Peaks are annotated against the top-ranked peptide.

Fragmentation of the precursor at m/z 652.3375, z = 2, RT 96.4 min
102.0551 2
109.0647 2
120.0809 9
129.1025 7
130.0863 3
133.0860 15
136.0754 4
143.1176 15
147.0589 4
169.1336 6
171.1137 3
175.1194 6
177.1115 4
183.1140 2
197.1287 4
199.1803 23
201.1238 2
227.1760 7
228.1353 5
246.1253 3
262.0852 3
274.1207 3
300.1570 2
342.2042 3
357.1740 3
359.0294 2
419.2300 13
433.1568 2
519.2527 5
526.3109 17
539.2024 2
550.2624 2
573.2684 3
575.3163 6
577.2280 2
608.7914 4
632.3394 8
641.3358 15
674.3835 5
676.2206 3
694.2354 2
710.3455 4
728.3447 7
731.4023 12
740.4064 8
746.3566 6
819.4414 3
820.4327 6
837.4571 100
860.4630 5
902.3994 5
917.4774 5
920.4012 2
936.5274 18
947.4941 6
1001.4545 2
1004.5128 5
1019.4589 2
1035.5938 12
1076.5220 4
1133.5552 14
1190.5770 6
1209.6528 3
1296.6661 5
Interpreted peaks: y1 +R = 175.1194; y4 +TE[Carbamidomethyl]G = 519.2527; y5 +I = 632.3394; y6 +V = 731.4023; y7 +W = 917.4774; y8 +S = 1004.5128; y9 +E = 1133.5552; y10 +G = 1190.5770; b2 +IG = 171.1137; b3 +E = 300.1570; b5 +SW = 573.2684; a2 = 143.1176; E immonium = 102.0551
Shortlist:
#1 IGESWVITE[Carbamidomethyl]GR (moderate, 65%)

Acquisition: The analysed material came from Saccharomyces cerevisiae. Recorded for this sample: material: mitochondria. The peptides result from digestion with trypsin. Note that the instrument was Orbitrap Exploris 480.